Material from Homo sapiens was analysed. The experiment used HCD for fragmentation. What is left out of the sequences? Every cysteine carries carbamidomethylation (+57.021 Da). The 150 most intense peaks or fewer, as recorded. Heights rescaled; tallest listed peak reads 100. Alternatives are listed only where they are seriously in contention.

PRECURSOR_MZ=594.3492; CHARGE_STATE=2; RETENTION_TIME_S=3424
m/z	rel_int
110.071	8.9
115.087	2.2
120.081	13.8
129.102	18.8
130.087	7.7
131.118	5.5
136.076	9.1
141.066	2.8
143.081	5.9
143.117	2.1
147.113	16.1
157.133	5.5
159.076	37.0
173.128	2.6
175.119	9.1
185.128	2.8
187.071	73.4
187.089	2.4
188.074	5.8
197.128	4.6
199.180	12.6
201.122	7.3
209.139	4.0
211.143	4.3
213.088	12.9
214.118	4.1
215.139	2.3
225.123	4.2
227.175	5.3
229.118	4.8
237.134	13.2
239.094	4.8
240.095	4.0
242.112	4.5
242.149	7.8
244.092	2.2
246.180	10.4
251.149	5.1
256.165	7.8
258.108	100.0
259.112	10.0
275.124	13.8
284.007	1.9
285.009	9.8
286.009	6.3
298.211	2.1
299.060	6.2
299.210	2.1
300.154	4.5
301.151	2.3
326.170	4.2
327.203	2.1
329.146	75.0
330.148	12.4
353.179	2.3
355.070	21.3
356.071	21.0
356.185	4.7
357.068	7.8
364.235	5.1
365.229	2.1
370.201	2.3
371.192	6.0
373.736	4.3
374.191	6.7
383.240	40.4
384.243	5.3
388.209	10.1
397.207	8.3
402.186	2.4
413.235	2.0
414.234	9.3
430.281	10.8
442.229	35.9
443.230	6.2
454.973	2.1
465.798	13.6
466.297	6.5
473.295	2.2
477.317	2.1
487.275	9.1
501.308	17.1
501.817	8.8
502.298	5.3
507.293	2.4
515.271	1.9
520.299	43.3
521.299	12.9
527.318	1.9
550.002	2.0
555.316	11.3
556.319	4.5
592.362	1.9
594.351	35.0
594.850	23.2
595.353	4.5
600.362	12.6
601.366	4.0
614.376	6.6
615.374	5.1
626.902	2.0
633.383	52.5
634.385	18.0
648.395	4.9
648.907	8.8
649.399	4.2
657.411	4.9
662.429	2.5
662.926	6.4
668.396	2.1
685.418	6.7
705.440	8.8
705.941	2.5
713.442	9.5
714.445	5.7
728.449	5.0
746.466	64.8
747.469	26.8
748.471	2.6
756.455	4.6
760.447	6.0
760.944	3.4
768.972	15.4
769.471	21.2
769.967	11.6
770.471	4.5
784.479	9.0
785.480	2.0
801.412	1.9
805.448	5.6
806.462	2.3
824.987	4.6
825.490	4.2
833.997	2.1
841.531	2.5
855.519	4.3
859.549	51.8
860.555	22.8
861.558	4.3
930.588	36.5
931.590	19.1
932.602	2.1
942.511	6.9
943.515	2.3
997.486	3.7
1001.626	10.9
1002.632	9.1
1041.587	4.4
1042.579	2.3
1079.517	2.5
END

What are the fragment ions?
immonium H: 110.07
internal AA-CO: 115.09
y1-H2O: 129.10
y1-NH3: 130.09
internal AA: 143.08
y1: 147.11
internal AL-CO: 157.13
a2: 159.08
internal AL: 185.13
b2: 187.07
b2 isotope: 188.07
internal LI-CO: 199.18
internal HV-CO: 209.14
internal AAA: 214.12
internal LI: 227.18
internal HV: 237.13
y2: 246.18
internal IH: 251.15
internal AAL: 256.17
b3: 258.11
b3 isotope: 259.11
internal HH: 275.12
internal ALI: 298.21
a4: 301.15
internal AAAL: 327.20
b4: 329.15
b4 isotope: 330.15
internal IIH: 364.24
y3-H2O: 365.23
y6++: 373.74
internal HHV: 374.19
y3: 383.24
y3 isotope: 384.24
internal IHH: 388.21
a5: 414.23
y7++: 430.28
b5: 442.23
b5 isotope: 443.23
y8++: 465.80
y8++ isotope: 466.30
internal LIIH: 477.32
internal IHHV: 487.28
y4: 520.30
y4 isotope: 521.30
a6: 527.32
b6: 555.32
b6 isotope: 556.32
parent++: 594.35
parent++ isotope: 594.85
parent++ 2nd isotope: 595.35
y5: 633.38
y5 isotope: 634.39
b7: 668.40
y6: 746.47
y6 isotope: 747.47
y6 2nd isotope: 748.47
b8: 805.45
y7: 859.55
y7 isotope: 860.56
y7 2nd isotope: 861.56
y8: 930.59
y8 isotope: 931.59
b9: 942.51
b9 isotope: 943.52
y9: 1001.63
y9 isotope: 1002.63
b10: 1041.59

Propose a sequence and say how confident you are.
{"DAAALIIHHVK": "99%"}

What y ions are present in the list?
y1, y2, y3, y4, y5, y6, y7, y8 and y9.

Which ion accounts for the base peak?
m/z 258.108 is identified as b3, representing the first 3 residues (DAA), charge 1+.

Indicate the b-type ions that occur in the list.
b2, b3, b4, b5, b6, b7, b8, b9 and b10.